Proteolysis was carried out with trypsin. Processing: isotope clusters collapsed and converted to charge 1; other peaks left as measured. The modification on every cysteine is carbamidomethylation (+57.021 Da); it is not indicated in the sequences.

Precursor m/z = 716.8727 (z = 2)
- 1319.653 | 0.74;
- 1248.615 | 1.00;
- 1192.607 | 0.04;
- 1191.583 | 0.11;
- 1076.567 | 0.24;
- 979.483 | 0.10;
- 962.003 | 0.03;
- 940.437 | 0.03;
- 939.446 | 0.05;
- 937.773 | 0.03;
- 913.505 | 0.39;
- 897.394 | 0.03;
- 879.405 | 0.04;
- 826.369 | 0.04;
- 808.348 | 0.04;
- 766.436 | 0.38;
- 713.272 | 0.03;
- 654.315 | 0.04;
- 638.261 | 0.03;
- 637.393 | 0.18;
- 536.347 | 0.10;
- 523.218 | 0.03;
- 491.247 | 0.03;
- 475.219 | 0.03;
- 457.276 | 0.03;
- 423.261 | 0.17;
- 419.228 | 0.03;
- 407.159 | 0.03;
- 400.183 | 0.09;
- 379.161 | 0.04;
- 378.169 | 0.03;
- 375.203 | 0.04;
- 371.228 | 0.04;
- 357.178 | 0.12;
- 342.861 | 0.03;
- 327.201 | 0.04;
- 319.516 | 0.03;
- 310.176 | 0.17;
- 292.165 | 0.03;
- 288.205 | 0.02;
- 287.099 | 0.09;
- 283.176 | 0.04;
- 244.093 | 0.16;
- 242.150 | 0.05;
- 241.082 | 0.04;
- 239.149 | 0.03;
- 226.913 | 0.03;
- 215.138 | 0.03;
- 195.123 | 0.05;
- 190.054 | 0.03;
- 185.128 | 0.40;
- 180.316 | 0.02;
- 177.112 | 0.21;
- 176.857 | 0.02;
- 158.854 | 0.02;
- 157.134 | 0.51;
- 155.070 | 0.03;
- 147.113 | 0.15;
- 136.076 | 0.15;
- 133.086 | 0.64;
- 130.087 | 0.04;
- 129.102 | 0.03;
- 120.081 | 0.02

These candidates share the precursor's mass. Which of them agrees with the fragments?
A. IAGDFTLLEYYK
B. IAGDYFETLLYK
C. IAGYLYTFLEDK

IAGDYFETLLYK, candidate B. Series b and y, matched ions: 9 for A, 15 for B and 6 for C.

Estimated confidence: secure, 99%
Labelled peaks:
- 120.081: imm F
- 129.102: y1-H2O
- 130.087: y1-NH3
- 136.076: imm Y
- 147.113: y1
- 157.134: a2
- 185.128: b2
- 215.138: internal-TL
- 242.150: b3
- 244.093: internal-AGD
- 292.165: y2-H2O
- 310.176: y2
- 357.178: b4
- 375.203: y6-NH3++
- 378.169: internal-FET
- 407.159: internal-AGDY
- 423.261: y3
- 491.247: internal-FETL
- 536.347: y4
- 637.393: y5
- 766.436: y6
- 897.394: b8
- 913.505: y7
- 1076.567: y8
- 1191.583: y9
- 1248.615: y10
- 1319.653: y11